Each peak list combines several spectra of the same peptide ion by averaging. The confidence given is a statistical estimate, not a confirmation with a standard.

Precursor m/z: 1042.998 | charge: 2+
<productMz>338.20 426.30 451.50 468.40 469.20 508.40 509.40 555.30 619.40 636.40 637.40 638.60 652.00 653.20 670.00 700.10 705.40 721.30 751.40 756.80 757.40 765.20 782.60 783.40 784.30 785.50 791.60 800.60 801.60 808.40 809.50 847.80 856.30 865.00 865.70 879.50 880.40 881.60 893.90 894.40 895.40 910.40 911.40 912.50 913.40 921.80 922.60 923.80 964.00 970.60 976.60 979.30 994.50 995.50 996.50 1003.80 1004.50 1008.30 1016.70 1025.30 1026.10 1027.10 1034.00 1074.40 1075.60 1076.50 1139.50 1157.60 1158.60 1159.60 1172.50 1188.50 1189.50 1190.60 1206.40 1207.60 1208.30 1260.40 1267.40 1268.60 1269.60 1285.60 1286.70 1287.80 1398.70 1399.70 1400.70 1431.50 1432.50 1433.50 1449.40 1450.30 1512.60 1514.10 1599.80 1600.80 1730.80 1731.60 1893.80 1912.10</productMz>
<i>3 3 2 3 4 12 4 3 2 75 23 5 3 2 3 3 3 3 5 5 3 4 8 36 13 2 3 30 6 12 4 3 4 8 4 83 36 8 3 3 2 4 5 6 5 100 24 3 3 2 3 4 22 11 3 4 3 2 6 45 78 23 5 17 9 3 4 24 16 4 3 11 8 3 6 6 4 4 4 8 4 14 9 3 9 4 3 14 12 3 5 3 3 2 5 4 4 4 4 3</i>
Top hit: QDIESNLQYDAGDKGIYR, very high, 99%
Modifications: none
Chemical formula: C89H137N25O33
Calculated mass: 2083.9811 Da
Intensity explained: 65%
Ion assignments: 338.20 [y2]; 469.20 [b4-NH3]; 508.40 [y4]; 509.40 [y4 M+1]; 555.30 [b5-H2O]; 619.40 [y5-NH3]; 636.40 [y5]; 637.40 [y5 M+1]; 751.40 [y6]; 783.40 [b7-NH3]; 784.30 [b7-NH3 M+1]; 800.60 [y14(2+)]; 808.40 [y7]; 809.50 [y7 M+1]; 865.00 [y15(2+)]; 879.50 [y8]; 880.40 [y8 M+1]; 910.40 [b8-H2O]; 911.40 [b8-NH3]; 921.80 [y16(2+)]; 976.60 [y9-H2O]; 994.50 [y9]; 995.50 [y9 M+1]; 1034.00 [parent-H2O(2+)]; 1074.40 [b9-NH3]; 1075.60 [b9-NH3 M+1]; 1139.50 [y10-H2O]; 1157.60 [y10]; 1158.60 [y10 M+1]; 1188.50 [b10-H2O]; 1206.40 [b10]; 1207.60 [b10 M+1]; 1268.60 [y11-NH3]; 1269.60 [y11-NH3 M+1]; 1285.60 [y11]; 1286.70 [y11 M+1]; 1398.70 [y12]; 1399.70 [y12 M+1]; 1431.50 [b13-H2O]; 1432.50 [b13-H2O M+1]; 1599.80 [y14]; 1600.80 [y14 M+1]; 1730.80 [b16-NH3]; 1893.80 [b17-NH3]

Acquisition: organism=Escherichia coli. Fragmentation type: CID. Fragment masses are of low resolution, good to about 0.5 m/z.